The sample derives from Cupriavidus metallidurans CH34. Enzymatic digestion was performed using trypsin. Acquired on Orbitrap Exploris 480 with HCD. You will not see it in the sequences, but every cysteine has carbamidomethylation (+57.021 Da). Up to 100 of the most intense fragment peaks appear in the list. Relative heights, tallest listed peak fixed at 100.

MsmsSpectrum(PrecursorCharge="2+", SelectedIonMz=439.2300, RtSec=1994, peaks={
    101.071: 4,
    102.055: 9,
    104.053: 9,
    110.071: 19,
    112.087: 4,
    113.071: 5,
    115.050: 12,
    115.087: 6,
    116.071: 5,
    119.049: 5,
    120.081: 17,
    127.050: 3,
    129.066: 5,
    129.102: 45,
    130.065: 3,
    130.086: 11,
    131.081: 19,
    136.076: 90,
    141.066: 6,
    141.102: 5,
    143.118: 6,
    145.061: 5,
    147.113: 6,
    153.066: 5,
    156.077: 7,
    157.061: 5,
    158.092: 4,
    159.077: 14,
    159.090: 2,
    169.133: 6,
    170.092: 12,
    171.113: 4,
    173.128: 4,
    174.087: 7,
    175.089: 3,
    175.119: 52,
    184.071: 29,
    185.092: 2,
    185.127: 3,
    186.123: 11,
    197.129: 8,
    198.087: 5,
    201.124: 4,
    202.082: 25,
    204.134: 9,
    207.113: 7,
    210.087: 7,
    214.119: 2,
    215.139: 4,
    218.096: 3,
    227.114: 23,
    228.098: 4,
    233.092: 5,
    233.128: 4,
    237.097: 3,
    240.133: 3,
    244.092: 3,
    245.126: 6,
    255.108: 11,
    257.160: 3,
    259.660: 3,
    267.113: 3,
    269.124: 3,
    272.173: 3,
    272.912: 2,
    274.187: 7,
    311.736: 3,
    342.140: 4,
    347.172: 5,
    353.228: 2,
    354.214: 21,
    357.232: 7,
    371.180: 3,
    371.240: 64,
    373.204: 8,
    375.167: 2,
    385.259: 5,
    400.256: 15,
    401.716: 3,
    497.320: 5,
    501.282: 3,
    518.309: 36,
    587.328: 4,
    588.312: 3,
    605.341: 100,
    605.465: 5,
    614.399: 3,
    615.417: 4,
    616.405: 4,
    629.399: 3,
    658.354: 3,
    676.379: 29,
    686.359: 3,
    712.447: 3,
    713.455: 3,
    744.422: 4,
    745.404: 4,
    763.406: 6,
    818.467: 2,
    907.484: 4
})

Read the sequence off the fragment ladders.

The precursor m/z of 439.2300 at charge 2+ translates to a neutral mass of 876.445 Da.

y series | from C-terminus | start H2O + H+ (19.018):
y1 175.119: +156.101 = R
y2 274.187: +99.068 = V
y3 371.240: +97.053 = P
y4 518.309: +147.069 = F
y5 605.341: +87.032 = S
y6 676.379: +71.038 = A
y7 763.406: +87.027 = S
MH+ - last y ion: 114.05 = possibly N, or G + G

b series (read from the N-terminus; start 1.007, a proton):
b(n) 115.050: +114.043 = possibly N, or G + G
b(n) 202.082: +87.032 = S

Together the steps give (114.043 Da)SASFPVR, with each open stretch written as its mass.

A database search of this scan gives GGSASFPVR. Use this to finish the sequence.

114.043 = GG (calculated 114.043)
Calculated mass 876.445 Da; observed 876.445 Da.

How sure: 99%
Peak annotations: y1+ 175.119; y2+ 274.187; y3+ 371.240; y4+ 518.309; y4++ 259.660; y5+ 605.341; y6+ 676.379; y7+ 763.406; b2+ 115.050; b3+ 202.082; y1-NH3+ 158.092; y2-NH3+ 257.160; y3-H2O+ 353.228; y3-NH3+ 354.214; y4-NH3+ 501.282; y5-H2O+ 587.328; y5-NH3+ 588.312; y7-H2O+ 745.404; y7-H2O++ 373.204; y8-H2O++ 401.716; b3-H2O+ 184.071; b4-H2O+ 255.108; b5-H2O+ 342.140; a3+ 174.087; GS-H2O internal 127.050; SA-CO internal 131.081; SA-H2O internal 141.066; GS internal 145.061; SA internal 159.077; PV-CO internal 169.133; PV internal 197.129; FP internal 245.126; immonium R-NH3 112.087; immonium F 120.081